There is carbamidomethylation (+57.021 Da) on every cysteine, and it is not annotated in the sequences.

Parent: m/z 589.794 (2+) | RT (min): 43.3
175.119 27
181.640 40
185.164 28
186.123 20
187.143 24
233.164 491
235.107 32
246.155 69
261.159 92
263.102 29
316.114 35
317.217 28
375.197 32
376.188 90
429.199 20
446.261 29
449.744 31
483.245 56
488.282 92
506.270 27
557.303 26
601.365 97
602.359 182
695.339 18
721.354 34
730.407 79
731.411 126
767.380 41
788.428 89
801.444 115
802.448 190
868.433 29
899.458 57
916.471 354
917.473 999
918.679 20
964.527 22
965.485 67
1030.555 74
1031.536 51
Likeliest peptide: FDQWGVELGK (fairly confident, 95%)
PTMs: none | Chemical formula: C55H79N13O16 | Calculated monoisotopic mass: 1177.5768 Da | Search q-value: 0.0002 | Termini: one end was not made by the enzyme
Identified fragments:
- 788.43: y7
- 899.46: y8-NH3
- 235.11: a2
- 449.74: y8-H2O^2
- 263.10: b2
- 446.26: y4
- 317.22: y3
- 186.12: y2-H2O

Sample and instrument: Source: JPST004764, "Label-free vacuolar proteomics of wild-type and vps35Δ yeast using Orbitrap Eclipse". The biological source of the sample is Saccharomyces cerevisiae. Sample details: strain: BY4741; material: isolated vacuoles; genotype: wild type; time: stationary phase. Digestion protease: trypsin. Fragmentation: HCD; instrument: Orbitrap Eclipse.